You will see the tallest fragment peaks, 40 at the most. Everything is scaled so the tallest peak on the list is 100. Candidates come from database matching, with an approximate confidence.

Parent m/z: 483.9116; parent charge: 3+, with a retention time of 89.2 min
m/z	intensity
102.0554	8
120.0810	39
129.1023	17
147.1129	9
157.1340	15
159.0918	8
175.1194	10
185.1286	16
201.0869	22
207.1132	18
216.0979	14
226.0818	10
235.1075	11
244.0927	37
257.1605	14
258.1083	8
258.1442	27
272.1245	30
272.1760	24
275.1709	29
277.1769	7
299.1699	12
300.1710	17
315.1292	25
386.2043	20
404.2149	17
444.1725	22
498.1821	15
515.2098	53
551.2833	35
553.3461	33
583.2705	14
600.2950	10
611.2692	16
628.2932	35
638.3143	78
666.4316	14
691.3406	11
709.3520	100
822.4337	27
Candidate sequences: {"NEAEALLASFEQK": "99%"}
Molecular formula: C63H100N16O23; Calculated monoisotopic mass: 1448.7147 Da; Precursor error: -1.2 ppm; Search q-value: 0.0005; Observed mass: 1448.713 Da; Order not fixed by the main ion series: N1-E2
Interpreted peaks: 102.0554 = immonium E; 120.0810 = immonium F; 129.1023 = y1-18; 147.1129 = y1; 157.1340 = int(AL-28); 185.1286 = int(AL); 201.0869 = int(EA); 207.1132 = int(SF-28); 216.0979 = a2; 226.0818 = b2-18; 235.1075 = int(SF); 244.0927 = b2; 257.1605 = y2-18; 258.1083 = int(EQ); 258.1442 = y2-17; 272.1245 = int(AEA); 275.1709 = y2; 315.1292 = b3; 386.2043 = y3-18; 404.2149 = y3; 444.1725 = b4; 498.1821 = b5-17; 515.2098 = b5; 551.2833 = y4; 600.2950 = a6; 611.2692 = b6-17; 628.2932 = b6; 638.3143 = y5; 691.3406 = y6-18; 709.3520 = y6; 822.4337 = y7

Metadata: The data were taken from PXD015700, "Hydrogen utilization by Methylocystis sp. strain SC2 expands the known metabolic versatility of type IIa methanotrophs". Sample species: Methylocystis hydrogenophila. The sample: strain: SC2; material: cells. Peptides were generated by digestion with trypsin. Instrument of acquisition: Q Exactive.